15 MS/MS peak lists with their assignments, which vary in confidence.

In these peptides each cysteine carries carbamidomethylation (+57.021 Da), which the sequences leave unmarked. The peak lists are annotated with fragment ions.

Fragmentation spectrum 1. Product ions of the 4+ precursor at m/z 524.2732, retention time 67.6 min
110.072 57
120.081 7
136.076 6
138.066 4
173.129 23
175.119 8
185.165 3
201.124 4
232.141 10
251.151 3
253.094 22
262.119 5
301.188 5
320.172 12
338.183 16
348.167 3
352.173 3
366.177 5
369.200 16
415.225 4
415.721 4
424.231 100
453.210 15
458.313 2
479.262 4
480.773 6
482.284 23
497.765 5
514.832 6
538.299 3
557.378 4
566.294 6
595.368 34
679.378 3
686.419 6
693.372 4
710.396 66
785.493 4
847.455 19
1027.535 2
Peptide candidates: no reliable match

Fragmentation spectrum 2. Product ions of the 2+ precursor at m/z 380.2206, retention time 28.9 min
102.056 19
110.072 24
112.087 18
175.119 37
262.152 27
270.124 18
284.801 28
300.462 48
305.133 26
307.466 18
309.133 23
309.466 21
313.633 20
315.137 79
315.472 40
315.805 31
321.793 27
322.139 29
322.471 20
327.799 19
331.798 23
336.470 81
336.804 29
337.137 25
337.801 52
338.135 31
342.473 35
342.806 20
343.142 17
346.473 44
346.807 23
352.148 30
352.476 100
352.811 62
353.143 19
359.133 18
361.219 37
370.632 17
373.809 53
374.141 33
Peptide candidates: no peptide assigned

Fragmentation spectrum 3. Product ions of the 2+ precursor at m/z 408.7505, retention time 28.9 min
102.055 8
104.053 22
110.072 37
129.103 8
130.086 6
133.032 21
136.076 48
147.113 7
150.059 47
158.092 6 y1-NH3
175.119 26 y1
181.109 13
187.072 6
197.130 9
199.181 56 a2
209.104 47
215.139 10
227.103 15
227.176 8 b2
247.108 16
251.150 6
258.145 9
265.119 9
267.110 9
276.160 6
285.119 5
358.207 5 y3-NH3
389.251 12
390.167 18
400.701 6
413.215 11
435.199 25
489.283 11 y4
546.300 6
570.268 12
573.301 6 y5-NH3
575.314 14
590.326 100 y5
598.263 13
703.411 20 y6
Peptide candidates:
  IITNSLR (prob. 75%)

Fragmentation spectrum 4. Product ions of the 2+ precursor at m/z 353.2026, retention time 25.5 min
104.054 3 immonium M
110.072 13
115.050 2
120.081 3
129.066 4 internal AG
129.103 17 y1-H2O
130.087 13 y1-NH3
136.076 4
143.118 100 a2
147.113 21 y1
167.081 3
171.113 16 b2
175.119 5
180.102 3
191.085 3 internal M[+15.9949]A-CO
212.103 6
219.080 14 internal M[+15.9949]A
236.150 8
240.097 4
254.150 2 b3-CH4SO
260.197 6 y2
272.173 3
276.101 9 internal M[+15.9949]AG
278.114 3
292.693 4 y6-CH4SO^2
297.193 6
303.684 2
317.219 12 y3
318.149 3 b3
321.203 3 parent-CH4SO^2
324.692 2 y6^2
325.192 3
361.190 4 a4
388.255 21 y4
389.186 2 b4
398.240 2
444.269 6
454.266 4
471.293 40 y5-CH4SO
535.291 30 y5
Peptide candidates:
  GLM[+15.9949]AGLK (prob. 95%)

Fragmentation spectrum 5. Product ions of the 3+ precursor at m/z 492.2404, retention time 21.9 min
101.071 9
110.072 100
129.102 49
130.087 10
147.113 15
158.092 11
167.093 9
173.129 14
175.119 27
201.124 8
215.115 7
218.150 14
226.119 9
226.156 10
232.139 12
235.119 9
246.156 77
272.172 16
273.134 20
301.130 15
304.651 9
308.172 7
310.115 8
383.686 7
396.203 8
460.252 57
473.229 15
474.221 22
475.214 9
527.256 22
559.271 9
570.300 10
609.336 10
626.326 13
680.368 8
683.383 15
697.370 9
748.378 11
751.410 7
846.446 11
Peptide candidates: not identified

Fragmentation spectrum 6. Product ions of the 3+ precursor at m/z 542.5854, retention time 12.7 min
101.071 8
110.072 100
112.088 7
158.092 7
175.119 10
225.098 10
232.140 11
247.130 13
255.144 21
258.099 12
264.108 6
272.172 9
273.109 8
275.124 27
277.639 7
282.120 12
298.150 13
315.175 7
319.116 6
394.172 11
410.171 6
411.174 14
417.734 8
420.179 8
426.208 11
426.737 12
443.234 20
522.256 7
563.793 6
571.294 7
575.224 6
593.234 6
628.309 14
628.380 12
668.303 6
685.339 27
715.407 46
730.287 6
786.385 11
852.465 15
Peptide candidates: unidentified

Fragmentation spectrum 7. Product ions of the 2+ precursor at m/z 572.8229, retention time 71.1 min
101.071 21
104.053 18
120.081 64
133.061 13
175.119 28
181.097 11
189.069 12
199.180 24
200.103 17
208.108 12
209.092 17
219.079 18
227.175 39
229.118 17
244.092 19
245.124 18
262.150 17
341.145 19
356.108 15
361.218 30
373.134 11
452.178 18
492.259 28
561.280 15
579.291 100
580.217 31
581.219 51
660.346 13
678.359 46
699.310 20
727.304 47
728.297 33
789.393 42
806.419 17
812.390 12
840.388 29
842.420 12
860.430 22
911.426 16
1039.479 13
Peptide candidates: unidentified

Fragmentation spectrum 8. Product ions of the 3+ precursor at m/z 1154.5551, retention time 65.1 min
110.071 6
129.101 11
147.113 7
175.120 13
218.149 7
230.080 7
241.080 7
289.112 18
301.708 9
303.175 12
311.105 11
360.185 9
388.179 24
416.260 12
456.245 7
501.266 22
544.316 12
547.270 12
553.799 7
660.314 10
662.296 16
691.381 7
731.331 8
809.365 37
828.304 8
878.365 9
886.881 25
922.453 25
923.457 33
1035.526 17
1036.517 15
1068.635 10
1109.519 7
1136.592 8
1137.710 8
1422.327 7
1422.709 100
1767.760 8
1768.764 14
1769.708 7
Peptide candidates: unknown

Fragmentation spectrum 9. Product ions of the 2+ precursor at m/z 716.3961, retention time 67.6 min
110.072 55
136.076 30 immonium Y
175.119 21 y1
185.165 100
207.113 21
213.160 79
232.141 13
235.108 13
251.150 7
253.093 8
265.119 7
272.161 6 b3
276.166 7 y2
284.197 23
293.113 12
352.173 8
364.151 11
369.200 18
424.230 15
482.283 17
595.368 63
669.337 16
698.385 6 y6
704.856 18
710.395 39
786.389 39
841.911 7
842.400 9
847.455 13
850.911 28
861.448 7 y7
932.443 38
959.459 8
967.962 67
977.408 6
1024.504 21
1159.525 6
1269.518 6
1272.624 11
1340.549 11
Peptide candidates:
  SALVTVYPLPDTR (prob. 55%)

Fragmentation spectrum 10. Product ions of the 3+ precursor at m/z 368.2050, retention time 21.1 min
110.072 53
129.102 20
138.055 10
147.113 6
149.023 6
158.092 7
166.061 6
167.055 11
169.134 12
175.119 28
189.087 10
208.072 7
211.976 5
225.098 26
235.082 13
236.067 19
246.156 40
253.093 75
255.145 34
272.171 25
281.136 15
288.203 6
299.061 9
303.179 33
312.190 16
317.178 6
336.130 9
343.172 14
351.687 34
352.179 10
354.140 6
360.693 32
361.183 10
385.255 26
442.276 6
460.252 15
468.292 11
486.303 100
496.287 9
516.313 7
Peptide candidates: none found

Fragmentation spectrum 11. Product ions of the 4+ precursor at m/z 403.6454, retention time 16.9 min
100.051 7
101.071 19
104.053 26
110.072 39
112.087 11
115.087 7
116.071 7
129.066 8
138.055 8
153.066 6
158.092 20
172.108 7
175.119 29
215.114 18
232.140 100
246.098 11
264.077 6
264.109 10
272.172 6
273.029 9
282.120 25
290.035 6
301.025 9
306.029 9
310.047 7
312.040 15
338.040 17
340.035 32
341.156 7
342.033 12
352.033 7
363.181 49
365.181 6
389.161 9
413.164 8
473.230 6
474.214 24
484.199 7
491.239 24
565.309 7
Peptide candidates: none found

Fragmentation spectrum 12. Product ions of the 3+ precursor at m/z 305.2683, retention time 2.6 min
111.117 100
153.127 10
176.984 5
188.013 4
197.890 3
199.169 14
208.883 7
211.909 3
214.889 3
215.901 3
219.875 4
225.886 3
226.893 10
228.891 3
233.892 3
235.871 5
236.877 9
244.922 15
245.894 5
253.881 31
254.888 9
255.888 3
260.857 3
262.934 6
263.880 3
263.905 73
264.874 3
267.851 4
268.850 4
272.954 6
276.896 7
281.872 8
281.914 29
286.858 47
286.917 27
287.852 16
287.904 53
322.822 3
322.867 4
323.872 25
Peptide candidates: unknown

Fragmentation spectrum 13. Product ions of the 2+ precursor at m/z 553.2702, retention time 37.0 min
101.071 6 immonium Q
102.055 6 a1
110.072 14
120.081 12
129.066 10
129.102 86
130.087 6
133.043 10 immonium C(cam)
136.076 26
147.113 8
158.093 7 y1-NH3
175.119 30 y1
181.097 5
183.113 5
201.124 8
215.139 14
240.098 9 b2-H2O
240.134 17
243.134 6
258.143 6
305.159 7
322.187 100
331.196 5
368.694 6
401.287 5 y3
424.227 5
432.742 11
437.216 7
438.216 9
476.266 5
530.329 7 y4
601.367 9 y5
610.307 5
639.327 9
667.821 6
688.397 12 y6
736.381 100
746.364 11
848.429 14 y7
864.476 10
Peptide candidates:
  EQCSAELLR (prob. 98%)

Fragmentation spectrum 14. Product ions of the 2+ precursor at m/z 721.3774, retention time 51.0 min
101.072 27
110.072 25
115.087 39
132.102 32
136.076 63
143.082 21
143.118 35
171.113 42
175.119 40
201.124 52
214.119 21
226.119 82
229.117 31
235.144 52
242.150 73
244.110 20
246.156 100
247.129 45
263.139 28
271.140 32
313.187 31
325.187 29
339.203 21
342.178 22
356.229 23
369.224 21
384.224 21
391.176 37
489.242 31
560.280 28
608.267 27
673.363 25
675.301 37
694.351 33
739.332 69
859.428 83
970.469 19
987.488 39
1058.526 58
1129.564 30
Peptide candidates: no peptide assigned

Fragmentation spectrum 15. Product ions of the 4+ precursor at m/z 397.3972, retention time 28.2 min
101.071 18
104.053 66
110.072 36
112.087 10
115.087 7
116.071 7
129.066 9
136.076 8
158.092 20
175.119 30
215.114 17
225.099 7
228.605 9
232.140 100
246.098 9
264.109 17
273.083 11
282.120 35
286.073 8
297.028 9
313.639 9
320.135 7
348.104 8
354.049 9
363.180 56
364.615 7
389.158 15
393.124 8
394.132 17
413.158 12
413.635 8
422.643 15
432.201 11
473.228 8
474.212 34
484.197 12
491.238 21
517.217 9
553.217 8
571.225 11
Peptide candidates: not identified

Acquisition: The enzyme used for digestion was trypsin. Tandem mass spectra were obtained on Q Exactive HF by means of HCD fragmentation.